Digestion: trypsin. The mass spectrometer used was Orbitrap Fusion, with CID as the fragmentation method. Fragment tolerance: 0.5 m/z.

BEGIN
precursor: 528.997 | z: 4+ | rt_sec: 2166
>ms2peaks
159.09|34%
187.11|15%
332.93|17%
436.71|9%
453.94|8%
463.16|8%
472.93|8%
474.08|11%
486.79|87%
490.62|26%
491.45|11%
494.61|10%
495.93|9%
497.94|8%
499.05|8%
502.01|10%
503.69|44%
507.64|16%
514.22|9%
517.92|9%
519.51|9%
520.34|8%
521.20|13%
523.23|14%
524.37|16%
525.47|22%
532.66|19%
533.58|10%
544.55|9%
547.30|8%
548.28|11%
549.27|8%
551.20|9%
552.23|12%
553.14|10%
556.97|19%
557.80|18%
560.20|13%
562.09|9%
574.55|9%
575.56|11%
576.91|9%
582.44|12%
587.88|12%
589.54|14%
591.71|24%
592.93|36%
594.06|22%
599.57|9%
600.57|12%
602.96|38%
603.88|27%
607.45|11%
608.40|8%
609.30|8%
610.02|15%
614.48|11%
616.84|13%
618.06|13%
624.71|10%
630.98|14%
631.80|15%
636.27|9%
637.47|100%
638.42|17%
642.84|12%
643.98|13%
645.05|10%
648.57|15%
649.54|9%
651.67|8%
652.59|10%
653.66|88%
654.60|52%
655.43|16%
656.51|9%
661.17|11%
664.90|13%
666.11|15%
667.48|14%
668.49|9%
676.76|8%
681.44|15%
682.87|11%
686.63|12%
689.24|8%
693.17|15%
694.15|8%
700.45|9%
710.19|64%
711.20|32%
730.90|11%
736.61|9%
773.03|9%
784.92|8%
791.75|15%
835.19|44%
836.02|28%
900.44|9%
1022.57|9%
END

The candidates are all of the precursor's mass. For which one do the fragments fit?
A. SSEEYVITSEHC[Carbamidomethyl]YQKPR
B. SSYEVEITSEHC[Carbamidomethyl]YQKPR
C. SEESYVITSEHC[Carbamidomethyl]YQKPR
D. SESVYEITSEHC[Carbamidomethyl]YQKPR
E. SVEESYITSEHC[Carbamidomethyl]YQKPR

SVEESYITSEHC[Carbamidomethyl]YQKPR, option E. Counting the matched b and y ions gives 7 for A, 8 for B, 7 for C, 7 for D and 13 for E.

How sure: confident, 99%
Explained peaks: y9++ (602.96), y10++ +T (653.66), y11++ +I (710.19), y13++ +SY (835.19), b2 +SV (187.11), b11++ (631.80), b5-H2O (514.22), a2 (159.09)